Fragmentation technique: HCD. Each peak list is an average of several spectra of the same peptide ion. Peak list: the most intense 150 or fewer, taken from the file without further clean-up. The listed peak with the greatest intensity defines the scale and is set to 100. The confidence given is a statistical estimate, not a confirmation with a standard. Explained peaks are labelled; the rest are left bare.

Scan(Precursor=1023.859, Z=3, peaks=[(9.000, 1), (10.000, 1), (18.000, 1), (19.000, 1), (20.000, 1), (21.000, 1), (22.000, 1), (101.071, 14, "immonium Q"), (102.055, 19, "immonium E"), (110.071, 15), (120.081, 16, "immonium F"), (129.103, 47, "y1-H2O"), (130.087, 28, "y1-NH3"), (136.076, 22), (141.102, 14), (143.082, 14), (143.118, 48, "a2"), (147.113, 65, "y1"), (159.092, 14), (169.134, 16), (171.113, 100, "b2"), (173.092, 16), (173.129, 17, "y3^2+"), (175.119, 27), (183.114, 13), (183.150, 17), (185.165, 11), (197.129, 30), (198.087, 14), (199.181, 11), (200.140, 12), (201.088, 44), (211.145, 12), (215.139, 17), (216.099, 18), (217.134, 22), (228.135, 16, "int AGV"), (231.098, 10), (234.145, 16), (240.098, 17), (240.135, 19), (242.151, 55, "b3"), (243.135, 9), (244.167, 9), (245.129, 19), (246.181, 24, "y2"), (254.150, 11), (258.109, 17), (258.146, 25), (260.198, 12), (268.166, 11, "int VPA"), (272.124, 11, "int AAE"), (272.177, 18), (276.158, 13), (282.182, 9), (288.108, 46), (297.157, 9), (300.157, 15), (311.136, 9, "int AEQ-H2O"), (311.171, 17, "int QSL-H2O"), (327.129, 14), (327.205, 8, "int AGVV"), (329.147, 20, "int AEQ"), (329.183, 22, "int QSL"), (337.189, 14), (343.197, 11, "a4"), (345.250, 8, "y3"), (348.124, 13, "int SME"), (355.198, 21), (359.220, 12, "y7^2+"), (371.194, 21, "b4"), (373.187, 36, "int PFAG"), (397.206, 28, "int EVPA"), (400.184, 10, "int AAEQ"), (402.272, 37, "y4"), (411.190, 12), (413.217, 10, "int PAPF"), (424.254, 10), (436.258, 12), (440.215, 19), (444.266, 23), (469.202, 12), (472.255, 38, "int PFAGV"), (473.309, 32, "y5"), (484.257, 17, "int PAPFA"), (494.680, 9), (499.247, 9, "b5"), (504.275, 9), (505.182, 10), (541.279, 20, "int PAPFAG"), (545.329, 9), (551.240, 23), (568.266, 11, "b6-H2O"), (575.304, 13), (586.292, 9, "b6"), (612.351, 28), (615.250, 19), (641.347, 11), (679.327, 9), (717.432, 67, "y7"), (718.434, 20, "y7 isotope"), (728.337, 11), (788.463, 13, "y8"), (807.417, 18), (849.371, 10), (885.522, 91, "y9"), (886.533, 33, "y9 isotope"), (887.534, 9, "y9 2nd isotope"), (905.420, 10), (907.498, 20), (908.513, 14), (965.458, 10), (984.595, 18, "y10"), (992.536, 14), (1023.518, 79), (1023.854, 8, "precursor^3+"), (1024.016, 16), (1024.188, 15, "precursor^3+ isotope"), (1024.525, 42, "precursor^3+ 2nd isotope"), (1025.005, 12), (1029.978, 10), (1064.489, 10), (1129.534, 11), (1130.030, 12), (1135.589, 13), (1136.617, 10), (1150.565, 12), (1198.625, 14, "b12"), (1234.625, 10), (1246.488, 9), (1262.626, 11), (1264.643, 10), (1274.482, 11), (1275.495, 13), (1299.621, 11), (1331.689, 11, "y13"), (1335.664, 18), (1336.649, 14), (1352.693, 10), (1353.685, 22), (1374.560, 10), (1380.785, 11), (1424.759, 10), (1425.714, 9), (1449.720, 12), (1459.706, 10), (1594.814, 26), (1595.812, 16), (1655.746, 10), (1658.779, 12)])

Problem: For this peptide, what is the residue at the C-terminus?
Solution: The residue is lysine (K).

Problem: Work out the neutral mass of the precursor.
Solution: The neutral mass is 3068.555 Da, from (m/z − 1.00728) × 3.

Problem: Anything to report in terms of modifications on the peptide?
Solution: Yes: biotinylation on K14.

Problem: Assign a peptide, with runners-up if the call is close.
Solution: VAAEQSLITVEGDK[Biotin]ASMEVPAPFAGVVK (firm)

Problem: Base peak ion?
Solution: The peak at m/z 171.113 is assigned to b2, which represents the first 2 residues (VA), charge 1+.

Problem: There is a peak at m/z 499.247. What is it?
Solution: Assignment for m/z 499.247: b5, i.e. the first 5 residues (VAAEQ), charge 1+.